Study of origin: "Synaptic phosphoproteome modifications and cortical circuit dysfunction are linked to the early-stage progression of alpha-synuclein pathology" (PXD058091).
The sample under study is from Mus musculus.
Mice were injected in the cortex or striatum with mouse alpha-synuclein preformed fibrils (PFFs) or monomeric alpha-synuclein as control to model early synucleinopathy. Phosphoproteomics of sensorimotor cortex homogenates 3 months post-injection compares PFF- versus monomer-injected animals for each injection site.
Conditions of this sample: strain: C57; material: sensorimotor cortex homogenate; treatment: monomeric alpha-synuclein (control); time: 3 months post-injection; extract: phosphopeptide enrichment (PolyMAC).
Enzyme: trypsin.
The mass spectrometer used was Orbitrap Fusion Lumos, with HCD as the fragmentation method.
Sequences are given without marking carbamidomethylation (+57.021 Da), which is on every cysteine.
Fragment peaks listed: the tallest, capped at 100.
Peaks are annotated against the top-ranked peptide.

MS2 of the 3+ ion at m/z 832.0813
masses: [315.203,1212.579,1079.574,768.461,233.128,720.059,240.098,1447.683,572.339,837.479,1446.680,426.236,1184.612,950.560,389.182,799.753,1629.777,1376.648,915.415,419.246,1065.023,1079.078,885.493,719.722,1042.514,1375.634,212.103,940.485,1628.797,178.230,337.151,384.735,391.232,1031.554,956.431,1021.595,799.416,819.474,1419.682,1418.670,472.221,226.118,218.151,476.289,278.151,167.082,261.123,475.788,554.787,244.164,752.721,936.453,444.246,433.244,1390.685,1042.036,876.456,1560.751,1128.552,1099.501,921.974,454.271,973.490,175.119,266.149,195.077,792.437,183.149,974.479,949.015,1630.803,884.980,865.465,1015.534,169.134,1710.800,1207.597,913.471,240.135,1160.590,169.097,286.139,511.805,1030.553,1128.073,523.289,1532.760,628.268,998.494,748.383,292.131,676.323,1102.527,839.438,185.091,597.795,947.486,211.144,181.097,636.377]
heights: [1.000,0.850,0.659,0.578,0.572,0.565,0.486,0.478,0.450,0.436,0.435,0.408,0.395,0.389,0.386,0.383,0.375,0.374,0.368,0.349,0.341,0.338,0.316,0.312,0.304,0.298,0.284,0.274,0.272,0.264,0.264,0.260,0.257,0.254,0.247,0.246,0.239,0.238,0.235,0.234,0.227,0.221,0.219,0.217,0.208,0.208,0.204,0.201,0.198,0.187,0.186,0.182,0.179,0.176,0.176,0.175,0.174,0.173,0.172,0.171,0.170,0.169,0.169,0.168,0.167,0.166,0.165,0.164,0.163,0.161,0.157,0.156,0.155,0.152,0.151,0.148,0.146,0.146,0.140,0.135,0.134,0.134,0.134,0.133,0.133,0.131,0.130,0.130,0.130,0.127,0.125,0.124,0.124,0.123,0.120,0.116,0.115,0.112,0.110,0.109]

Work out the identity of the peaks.
218.151 is y2 +AK | 315.203 is y3 +P | 444.246 is y4 +E | 572.339 is y5 +K | 768.461 is y7 +PV | 384.735 is y7++ | 1128.073 is y19++ | 240.098 is b2 +[Gln->pyro-Glu]-QQ | 337.151 is b3 +P | 628.268 is b5 +YQ | 915.415 is b7 +MR | 1099.501 is b9 +PS | 1212.579 is b10 +L | 1446.680 is b12 +YA | 426.236 is y4-H2O | 837.479 is y8-H3PO4 | 419.246 is y8-H3PO4++ | 950.560 is y9-H3PO4 | 475.788 is y9-H3PO4++ | 819.474 is y15-H3PO4++ | 949.015 is y17-H3PO4++ | 1079.078 is y19-H3PO4++ | 597.795 is b10-H2O++ | 1628.797 is b14-H3PO4 | 212.103 is a2 | 799.416 is p-H3PO4+++ | 389.182 is int. QPY | 676.323 is int. PYQMR | 476.289 is y9-H3PO4++ isotope | 799.753 is p-H3PO4+++ isotope | 1079.574 is y19-H3PO4++ isotope | 1447.683 is b12 isotope

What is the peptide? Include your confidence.
[Gln->pyro-Glu]-QQPYQMRPSLYALS[Phospho]PVKEPAK
Reliability: 0.99

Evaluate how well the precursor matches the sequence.
Error +3.7 ppm vs. calculated m/z 832.0782.

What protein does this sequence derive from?
Synaptopodin (Synpo, Q8CC35), residues 792 to 812.